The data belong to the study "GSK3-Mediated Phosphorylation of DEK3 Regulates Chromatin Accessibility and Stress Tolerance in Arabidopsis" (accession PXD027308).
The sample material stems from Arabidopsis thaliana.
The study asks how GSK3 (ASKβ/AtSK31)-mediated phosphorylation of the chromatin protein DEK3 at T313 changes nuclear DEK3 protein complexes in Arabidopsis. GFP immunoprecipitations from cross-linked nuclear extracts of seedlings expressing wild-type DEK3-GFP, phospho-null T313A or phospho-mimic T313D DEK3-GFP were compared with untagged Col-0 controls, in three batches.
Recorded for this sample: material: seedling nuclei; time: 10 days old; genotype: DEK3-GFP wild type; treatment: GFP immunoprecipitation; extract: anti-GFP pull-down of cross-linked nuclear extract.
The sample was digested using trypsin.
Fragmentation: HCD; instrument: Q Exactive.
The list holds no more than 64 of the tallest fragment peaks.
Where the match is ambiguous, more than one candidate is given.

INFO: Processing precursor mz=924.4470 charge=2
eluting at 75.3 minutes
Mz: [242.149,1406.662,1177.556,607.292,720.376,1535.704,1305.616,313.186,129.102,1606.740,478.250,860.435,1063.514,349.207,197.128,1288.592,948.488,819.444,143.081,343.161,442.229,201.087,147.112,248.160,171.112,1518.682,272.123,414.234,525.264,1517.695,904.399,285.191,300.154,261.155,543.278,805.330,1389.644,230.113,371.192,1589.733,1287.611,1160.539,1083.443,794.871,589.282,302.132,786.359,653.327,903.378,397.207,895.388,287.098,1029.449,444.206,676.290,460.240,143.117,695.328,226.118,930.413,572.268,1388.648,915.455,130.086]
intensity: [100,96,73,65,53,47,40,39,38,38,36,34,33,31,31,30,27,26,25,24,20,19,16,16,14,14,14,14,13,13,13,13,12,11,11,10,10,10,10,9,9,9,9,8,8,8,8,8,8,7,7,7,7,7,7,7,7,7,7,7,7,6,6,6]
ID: AAVAETQNDEVIEETTK
Conf.: 99%
Modifications: none; Calculated monoisotopic mass: 1846.8796 Da; Mass error: -0.1 ppm; Bond coverage: 15 of 16; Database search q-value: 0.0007; Precursor neutral mass: 1846.879 Da; Order not fixed by the main ion series: none
Fragment ions:
y1	147.112
y2	248.160
y3	349.207
y4	478.250
y5	607.292
y6	720.376
y7	819.444
y8	948.488
y9	1063.514
y10	1177.556
y10^2	589.282
y11	1305.616
y12	1406.662
y13	1535.704
y14	1606.740
b2	143.081
b3	242.149
b4	313.186
b5	442.229
b6	543.278
b10	1029.449
y1-H2O	129.102
y1-NH3	130.086
y4-H2O	460.240
y10-NH3	1160.539
y11-H2O	1287.611
y11-NH3	1288.592
y12-H2O	1388.648
y12-NH3	1389.644
y12-NH3^2	695.328
y13-H2O	1517.695
y13-NH3	1518.682
y14-H2O^2	794.871
b6-H2O	525.264
b7-H2O	653.327
a4	285.191
a5	414.234
internal-AV-CO	143.117
internal-AV	171.112
internal-AE	201.087
internal-TQ	230.113
internal-VAE	300.154
internal-AET	302.132
internal-AVAE	371.192